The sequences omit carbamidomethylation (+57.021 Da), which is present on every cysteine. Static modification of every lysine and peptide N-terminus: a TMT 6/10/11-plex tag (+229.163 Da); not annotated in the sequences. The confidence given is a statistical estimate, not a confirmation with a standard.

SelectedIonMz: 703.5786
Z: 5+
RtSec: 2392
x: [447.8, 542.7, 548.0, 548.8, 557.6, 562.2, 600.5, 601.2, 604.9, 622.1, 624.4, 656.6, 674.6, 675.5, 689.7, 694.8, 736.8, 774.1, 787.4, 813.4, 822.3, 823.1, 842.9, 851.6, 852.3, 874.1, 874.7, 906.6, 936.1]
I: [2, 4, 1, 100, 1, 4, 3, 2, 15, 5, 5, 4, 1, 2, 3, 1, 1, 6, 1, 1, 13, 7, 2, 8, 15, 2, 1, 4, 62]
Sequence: TAWTENARPSETEPAPPTPKPPPPPPHR (confidence 90%)
Modifications: only the fixed ones | Elemental formula: C153[13C]8H247N41[15N]2O45 | Calculated mass: 3512.8570 Da | Precursor error: -0.1 ppm | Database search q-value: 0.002 | From protein: Protein PRRC2A (Prrc2a, Q7TSC1) | Protein positions: 388-415 | Organism: Mus musculus | Neutral mass: 3512.857 Da | Stretches of unproven order: T1-E13, P14-A15, P17-R28
Annotation:
604.9 y15+++
774.1 y12++
822.3 y13++
852.3 b13++
936.1 b15++

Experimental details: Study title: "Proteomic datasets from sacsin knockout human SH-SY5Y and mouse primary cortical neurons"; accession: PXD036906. Species of origin: Mus musculus. The digestion used trypsin. Fragmentation technique: CID. Fragment tolerance: 0.5 m/z.